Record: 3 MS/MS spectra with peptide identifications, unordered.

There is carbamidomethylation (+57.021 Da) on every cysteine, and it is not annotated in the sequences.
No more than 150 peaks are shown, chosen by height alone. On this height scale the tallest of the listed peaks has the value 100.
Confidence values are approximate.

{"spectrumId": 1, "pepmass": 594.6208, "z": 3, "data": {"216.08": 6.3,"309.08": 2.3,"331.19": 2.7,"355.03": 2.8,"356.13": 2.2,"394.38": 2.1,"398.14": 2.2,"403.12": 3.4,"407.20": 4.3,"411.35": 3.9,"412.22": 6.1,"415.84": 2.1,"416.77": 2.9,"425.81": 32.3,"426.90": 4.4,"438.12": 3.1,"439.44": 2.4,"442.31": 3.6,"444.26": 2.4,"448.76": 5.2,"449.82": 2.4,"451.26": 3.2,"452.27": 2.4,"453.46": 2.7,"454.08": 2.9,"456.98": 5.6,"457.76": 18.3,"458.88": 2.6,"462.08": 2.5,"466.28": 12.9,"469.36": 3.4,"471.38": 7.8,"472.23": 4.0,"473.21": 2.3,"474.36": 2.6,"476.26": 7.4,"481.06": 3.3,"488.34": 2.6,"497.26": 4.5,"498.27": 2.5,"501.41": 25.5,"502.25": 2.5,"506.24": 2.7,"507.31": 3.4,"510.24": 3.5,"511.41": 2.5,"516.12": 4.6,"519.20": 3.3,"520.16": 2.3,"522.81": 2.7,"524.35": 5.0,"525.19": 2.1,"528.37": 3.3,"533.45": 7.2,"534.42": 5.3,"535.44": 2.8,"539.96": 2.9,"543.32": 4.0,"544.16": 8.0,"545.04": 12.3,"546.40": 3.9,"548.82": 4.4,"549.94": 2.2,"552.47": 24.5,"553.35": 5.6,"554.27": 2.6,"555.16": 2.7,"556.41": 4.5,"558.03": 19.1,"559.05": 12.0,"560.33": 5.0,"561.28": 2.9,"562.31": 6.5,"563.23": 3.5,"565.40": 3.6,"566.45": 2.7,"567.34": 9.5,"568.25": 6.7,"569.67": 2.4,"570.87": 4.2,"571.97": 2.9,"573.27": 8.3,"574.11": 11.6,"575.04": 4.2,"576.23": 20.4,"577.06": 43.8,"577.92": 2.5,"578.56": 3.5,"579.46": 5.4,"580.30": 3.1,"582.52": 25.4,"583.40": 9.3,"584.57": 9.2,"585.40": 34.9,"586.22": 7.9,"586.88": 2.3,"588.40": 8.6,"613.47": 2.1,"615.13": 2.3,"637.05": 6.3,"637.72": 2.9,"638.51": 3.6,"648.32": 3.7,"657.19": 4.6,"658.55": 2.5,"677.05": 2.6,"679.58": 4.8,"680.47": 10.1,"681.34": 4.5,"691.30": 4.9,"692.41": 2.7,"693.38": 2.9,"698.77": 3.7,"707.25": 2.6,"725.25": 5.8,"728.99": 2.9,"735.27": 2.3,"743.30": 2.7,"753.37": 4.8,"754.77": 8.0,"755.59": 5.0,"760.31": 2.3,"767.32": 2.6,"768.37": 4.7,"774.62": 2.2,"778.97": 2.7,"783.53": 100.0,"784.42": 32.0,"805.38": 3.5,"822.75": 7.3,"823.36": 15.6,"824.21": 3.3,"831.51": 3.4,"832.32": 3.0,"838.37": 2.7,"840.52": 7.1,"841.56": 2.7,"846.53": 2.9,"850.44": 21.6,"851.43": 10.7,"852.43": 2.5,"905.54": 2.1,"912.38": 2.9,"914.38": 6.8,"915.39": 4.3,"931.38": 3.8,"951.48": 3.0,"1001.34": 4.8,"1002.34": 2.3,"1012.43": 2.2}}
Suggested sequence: TNGGRPSCTPWGVYTK at M+1
Match probability: 0.99
Could also be: none in contention
Mods: only the fixed ones
Calculated monoisotopic mass: 1779.8363 Da
Share of listed intensity explained: 21%
Protein's organism: Chlamydomonas reinhardtii
Neutral mass: 1780.841 Da (M+1 peak)
Residues the ladder does not order: T1-N2, G3-C8, G12-K16
Annotated peaks: 567.34 (y5), 753.37 (y6), 850.44 (y7), 425.81 (y7^2), 951.48 (y8), 783.53 (y14^2), 216.08 (b2), 931.38 (b9), 466.28 (b9^2), 588.40 (parent-H2O^3), 851.43 (y7+i)

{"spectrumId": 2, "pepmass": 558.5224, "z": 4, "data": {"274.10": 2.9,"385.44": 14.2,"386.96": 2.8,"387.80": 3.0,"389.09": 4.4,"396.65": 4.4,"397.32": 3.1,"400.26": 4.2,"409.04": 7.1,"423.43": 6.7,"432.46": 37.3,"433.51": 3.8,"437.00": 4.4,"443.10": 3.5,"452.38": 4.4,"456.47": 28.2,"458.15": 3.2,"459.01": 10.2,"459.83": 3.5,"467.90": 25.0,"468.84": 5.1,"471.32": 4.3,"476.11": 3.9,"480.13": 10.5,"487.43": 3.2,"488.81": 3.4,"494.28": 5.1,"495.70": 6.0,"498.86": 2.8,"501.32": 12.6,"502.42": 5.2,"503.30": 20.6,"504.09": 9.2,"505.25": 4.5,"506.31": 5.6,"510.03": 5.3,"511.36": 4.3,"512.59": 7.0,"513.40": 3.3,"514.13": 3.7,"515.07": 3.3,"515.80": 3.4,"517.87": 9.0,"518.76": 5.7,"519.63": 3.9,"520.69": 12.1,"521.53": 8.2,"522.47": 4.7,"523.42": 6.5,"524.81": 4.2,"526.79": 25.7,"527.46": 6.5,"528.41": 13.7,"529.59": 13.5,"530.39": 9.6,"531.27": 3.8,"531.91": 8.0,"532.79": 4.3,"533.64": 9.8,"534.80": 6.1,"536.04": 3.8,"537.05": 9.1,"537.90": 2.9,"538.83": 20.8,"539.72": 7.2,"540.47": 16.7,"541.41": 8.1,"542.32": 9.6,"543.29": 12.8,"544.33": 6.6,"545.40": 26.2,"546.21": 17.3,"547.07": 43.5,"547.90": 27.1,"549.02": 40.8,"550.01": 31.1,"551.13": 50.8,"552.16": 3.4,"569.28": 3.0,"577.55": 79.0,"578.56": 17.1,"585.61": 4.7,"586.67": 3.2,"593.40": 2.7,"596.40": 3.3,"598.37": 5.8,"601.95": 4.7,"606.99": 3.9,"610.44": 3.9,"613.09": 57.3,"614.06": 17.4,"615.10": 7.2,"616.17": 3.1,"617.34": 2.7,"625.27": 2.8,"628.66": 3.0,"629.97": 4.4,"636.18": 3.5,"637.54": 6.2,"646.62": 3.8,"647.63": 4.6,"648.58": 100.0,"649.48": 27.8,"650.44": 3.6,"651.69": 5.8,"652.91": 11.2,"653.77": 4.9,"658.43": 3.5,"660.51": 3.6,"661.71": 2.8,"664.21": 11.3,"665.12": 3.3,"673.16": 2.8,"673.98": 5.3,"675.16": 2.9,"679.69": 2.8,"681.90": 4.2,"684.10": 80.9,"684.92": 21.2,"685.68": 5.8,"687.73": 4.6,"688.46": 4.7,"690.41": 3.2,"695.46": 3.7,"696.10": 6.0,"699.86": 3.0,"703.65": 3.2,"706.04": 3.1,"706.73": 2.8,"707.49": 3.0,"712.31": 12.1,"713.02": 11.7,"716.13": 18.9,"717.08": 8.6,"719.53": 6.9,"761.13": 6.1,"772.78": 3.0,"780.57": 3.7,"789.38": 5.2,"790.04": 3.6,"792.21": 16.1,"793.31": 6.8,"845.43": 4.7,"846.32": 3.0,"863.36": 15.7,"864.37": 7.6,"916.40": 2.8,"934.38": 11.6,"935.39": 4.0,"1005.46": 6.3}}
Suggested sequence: SGEDSSNDAAAAPPAEKADAVKK at M+2
Match probability: 0.99
Could also be: none in contention
Mods: none
Calculated monoisotopic mass: 2228.0557 Da
Share of listed intensity explained: 34%
Protein's organism: Chlamydomonas reinhardtii
Neutral mass: 2230.060 Da (M+2 peak)
Residues the ladder does not order: S1-E3, S6-D8, P13-K23
Annotated peaks: 577.55 (y11^2), 385.44 (y11^3), 613.09 (y12^2), 648.58 (y13^2), 684.10 (y14^2), 456.47 (y14^3), 652.91 (y20^3), 274.10 (b3), 389.09 (b4), 476.11 (b5), 792.21 (b8), 863.36 (b9), 934.38 (b10), 1005.46 (b11), 503.30 (b11^2), 538.83 (b12^2), 542.32 (y5-H2O), 543.29 (y5-NH3), 480.13 (y15^3 or y9^2), 793.31 (b8+i), 864.37 (b9+i), 935.39 (b10+i)

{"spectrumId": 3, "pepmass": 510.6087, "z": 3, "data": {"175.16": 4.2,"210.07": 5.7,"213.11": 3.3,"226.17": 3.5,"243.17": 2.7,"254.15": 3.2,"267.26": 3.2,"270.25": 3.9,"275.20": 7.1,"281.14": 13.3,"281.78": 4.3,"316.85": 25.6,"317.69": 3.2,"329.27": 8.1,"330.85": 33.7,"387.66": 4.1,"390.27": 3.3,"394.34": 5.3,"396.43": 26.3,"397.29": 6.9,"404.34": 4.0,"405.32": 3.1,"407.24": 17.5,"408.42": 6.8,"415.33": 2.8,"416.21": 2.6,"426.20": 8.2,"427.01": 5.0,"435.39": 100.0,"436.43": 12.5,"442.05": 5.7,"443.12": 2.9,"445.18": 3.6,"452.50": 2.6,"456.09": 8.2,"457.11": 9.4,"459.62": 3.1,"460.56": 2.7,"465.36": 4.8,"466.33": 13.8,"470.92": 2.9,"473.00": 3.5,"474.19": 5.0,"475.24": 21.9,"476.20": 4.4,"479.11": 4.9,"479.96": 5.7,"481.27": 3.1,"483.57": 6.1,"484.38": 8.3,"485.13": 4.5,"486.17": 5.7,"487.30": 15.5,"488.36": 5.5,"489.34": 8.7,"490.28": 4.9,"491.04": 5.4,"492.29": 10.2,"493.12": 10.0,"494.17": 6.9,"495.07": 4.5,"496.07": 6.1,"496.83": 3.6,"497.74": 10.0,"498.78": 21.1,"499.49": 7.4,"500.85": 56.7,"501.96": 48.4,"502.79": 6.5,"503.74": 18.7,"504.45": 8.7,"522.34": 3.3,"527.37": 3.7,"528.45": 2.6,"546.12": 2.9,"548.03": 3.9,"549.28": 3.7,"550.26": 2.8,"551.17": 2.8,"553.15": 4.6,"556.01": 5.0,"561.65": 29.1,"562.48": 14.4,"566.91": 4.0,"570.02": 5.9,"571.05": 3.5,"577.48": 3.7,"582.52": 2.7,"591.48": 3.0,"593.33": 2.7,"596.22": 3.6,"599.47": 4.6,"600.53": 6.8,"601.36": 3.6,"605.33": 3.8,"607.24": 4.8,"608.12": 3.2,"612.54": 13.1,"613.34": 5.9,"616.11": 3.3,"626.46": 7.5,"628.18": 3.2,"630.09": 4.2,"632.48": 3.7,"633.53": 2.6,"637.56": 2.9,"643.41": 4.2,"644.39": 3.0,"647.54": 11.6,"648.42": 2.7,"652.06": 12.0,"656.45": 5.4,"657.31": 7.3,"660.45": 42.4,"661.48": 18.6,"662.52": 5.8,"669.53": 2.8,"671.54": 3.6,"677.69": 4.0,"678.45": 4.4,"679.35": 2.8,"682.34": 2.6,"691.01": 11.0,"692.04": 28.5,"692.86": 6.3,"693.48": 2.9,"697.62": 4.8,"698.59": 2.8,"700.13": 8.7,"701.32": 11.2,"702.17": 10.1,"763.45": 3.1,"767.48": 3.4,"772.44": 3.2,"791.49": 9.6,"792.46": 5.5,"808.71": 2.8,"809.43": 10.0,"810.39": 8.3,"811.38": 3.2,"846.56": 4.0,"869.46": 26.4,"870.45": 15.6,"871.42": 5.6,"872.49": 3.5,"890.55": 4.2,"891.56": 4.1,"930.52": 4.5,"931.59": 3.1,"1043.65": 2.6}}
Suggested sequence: LRHPGVPDHELMK at M+1
Match probability: 0.99
Could also be: none in contention
Mods: none
Calculated monoisotopic mass: 1527.7980 Da
Share of listed intensity explained: 28%
Protein's organism: Chlamydomonas reinhardtii
Neutral mass: 1528.804 Da (M+1 peak)
Residues the ladder does not order: L1-R2, P4-G5, H9-M12
Annotated peaks: 657.31 (y5), 329.27 (y5^2), 772.44 (y6), 869.46 (y7), 435.39 (y7^2), 270.25 (b2), 407.24 (b3), 281.14 (b5^2), 660.45 (b6), 330.85 (b6^2), 692.04 (b12^2), 487.30 (b4-NH3), 408.42 (b3+i), 488.36 (b4-NH3+i), 661.48 (b6+i), 870.45 (y7+i)

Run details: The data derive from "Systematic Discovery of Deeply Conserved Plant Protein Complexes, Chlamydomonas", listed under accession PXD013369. The biological material was derived from Chlamydomonas reinhardtii. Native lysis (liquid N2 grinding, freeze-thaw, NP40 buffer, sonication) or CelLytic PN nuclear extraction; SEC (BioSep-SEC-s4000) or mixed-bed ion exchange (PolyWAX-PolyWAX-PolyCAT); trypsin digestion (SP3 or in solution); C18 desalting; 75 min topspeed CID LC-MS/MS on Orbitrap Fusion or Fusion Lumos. The protease here was trypsin. Fragments were measured at unit resolution, so match them within 0.5 m/z.